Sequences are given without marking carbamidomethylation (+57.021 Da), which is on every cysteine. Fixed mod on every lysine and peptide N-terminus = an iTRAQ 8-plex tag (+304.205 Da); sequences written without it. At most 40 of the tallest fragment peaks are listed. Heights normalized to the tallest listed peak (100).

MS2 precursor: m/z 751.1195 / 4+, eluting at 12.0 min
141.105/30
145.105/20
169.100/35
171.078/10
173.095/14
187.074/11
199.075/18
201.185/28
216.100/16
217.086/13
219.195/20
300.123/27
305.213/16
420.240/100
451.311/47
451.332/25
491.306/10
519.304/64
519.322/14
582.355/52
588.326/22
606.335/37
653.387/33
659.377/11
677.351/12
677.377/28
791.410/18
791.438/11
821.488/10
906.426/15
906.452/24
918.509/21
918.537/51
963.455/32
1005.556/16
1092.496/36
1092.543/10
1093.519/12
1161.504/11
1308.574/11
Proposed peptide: DVSANDGESETVTATSQSPAPAMK (prob. 0.99)
Elemental formula: C110[13C]14H205N33[15N]2O48S
Monoisotopic mass: 3000.4807 Da
Precursor mass error: -10.6 ppm
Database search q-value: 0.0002
Source protein: Enhancer of mRNA-decapping protein 4 WD40 repeat region domain-containing protein (Ahy_A04g021050, A0A445DJA4)
Taxon: Arachis hypogaea
Neutral mass: 3000.449 Da
Order not shown by the fragments: S9-E10, T11-Q17, A20-P21
Fragment annotation:
141.105/30 [?]
145.105/20 [?]
169.100/35 [?]
171.078/10 [?]
173.095/14 [?]
187.074/11 [?]
199.075/18 [?]
201.185/28 [?]
216.100/16 [?]
217.086/13 [?]
219.195/20 [?]
300.123/27 [?]
305.213/16 [intact tag]
420.240/100 [b1]
451.311/47 [y1]
451.332/25 [?]
491.306/10 [a2]
519.304/64 [b2]
519.322/14 [?]
582.355/52 [y2]
588.326/22 [b3-H2O]
606.335/37 [b3]
653.387/33 [y3]
659.377/11 [b4-H2O]
677.351/12 [?]
677.377/28 [b4]
791.410/18 [b5]
791.438/11 [?]
821.488/10 [y5]
906.426/15 [?]
906.452/24 [b6]
918.509/21 [?]
918.537/51 [y6]
963.455/32 [b7]
1005.556/16 [y7]
1092.496/36 [b8]
1092.543/10 [?]
1093.519/12 [?]
1161.504/11 [b9-H2O]
1308.574/11 [b10]

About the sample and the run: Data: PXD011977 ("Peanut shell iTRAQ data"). The biological material was derived from Arachis hypogaea. The sample: run type: fraction series; material: shell; extract: high-pH reversed-phase peptide fraction; itraq channels: mixed treatment conditions. The sample was digested using trypsin. The measurements were made on TripleTOF 5600.